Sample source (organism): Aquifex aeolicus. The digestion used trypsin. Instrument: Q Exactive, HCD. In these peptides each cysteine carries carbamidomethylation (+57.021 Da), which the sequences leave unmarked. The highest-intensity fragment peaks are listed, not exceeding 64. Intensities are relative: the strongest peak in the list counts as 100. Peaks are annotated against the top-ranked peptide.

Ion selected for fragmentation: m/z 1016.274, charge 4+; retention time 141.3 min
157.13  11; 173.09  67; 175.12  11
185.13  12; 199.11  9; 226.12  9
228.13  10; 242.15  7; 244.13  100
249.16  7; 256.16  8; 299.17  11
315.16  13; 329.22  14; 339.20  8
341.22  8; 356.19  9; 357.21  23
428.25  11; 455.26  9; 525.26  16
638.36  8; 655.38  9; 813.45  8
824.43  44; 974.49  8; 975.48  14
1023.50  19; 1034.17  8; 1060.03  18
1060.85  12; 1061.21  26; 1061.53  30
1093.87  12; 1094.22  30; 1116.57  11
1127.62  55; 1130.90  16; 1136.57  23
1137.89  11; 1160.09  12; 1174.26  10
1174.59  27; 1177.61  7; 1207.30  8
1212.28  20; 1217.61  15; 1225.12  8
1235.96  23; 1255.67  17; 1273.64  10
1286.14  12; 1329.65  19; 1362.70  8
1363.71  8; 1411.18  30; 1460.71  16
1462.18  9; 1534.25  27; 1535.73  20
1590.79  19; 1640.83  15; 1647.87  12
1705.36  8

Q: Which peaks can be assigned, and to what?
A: 175.12 -> y1 +R, 1127.62 -> y9, 1255.67 -> y10 +Q, 1647.87 -> y14, 824.43 -> y14^2, 1060.03 -> y19^2, 1116.57 -> y20^2 +I, 1160.09 -> y21^2 +S, 1217.61 -> y22^2 +D, 1286.14 -> y23^2 +H, 1329.65 -> y24^2 +S, 1411.18 -> y25^2 +Y, 1460.71 -> y26^2 +V, 1534.25 -> y27^2 +F, 1590.79 -> y28^2 +I, 1060.85 -> y28^3, 1093.87 -> y29^3 +V, 1136.57 -> y30^3 +Q, 1174.26 -> y31^3 +L, 1212.28 -> y32^3 +N, 1235.96 -> y33^3 +A, 1273.64 -> y34^3 +L, 173.09 -> b2 +TA, 244.13 -> b3 +A, 357.21 -> b4 +L, 428.25 -> b5 +A, 655.38 -> b7 +NL, 226.12 -> b3-18, 339.20 -> b4-18, 525.26 -> b6-17, 638.36 -> b7-17, 329.22 -> a4, 157.13 -> int. AL-28, 185.13 -> int. AL, 199.11 -> int. PT, 228.13 -> int. NL, 242.15 -> int. LQ, 256.16 -> int. AAL, 299.17 -> int. LAN, 341.22 -> int. LQV, 356.19 -> int. NLQ, 1174.59 -> y31^3+i

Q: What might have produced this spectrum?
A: TAALANLQVIFVYSHDSIGLGEDGPTHQPVEQLWSLR (almost certain)

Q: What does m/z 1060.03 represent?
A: Ion: y19^2. m/z: 1060.03. Corresponds to the last 19 residues (GLGEDGPTHQPVEQLWSLR), charge 2+.

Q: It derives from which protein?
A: Transketolase (tkt, O67642), residues 470 to 506.

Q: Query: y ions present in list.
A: y1, y9, y10, y14, y19, y20, y21, y22, y23, y24, y25, y26, y27, y28, y29, y30, y31, y32, y33 and y34.

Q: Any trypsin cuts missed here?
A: No, none.